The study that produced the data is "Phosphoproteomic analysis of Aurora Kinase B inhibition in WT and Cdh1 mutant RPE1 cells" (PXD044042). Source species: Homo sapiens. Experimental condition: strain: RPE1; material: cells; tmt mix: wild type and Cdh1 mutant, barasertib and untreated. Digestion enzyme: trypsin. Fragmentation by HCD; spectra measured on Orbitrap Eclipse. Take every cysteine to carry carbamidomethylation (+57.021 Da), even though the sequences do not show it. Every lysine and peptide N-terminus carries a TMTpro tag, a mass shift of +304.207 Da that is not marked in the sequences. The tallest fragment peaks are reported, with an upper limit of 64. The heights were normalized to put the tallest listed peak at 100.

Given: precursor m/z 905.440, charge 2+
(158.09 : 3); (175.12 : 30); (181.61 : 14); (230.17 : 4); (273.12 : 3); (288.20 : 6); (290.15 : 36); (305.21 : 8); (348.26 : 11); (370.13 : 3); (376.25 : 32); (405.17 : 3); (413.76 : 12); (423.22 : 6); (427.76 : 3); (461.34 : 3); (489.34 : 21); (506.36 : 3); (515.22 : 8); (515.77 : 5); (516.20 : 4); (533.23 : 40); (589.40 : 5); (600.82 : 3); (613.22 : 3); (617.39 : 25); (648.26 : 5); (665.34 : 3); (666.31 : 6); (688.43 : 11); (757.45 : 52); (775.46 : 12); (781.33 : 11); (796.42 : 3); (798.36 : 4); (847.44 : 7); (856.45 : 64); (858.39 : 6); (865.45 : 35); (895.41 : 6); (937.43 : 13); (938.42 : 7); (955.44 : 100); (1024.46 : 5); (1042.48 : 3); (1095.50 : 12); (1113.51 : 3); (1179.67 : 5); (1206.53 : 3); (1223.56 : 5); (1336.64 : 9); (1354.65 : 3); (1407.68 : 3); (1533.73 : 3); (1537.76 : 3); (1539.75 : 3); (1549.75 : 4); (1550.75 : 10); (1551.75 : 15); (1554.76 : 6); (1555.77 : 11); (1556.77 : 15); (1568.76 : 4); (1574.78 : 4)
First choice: ALQAS(+79.97)PPLDQDDR [99%]
Modified residues: phosphorylation on S5
Intensity explained: 70%
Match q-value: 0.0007
Species: Homo sapiens
Observed mass: 1808.865 Da
Identified fragments: 158.09 y1-NH3; 175.12 y1; 273.12 y2-NH3; 290.15 y2; 305.21 tag ion; 348.26 a1; 376.25 b1; 405.17 y3; 423.22 internal-PPLD; 461.34 a2; 489.34 b2; 515.22 y4-H2O; 516.20 y4-NH3; 533.23 y4; 589.40 a3; 617.39 b3; 648.26 y5; 666.31 internal-PPLDQD; 688.43 b4; 757.45 b5-H3PO4; 856.45 precursor-H3PO4++; 858.39 y7; 937.43 y8-H2O; 938.42 y8-NH3; 955.44 y8; 1024.46 y9-H3PO4; 1095.50 y10-H3PO4; 1179.67 b9-H3PO4; 1223.56 y11-H3PO4; 1336.64 y12-H3PO4